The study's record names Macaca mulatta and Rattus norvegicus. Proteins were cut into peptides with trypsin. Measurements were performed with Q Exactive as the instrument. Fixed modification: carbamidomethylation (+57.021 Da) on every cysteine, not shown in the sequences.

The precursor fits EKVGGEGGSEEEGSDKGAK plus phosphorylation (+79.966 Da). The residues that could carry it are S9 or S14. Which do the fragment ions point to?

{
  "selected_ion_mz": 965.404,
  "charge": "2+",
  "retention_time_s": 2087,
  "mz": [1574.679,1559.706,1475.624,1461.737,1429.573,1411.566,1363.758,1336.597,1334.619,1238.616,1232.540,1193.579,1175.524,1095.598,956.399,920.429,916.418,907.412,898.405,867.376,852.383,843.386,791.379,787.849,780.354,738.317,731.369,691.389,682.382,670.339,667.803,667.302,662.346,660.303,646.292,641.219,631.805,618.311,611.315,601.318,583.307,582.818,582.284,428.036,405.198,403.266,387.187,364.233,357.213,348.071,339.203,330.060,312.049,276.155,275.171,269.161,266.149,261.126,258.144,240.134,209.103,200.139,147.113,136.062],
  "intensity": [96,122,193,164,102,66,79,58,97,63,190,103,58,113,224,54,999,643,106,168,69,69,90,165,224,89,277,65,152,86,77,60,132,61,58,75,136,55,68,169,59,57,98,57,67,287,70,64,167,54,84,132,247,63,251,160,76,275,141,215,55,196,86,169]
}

The modification is assigned to S9: EKVGGEGGS[Phospho]EEEGSDKGAK. Ion(s) y7 at 662.346 and y9 at 920.429: match for S9, no match for S14.

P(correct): 99%
Identified fragments:
* 147.113 = y1
* 275.171 = y3
* 403.266 = y4
* 662.346 = y7
* 920.429 = y9
* 258.144 = b2
* 357.213 = b3
* 200.139 = y2-H2O
* 1175.524 = y12-H3PO4
* 1232.540 = y13-H3PO4
* 1475.624 = y16-H3PO4
* 738.317 = y16-H3PO4^2+
* 1574.679 = y17-H3PO4
* 787.849 = y17-H3PO4^2+
* 240.134 = b2-H2O
* 339.203 = b3-H2O
* 582.284 = b6-H2O
* 1429.573 = b15-H3PO4
* 916.418 = prec-H3PO4^2+
* 956.399 = prec-H2O^2+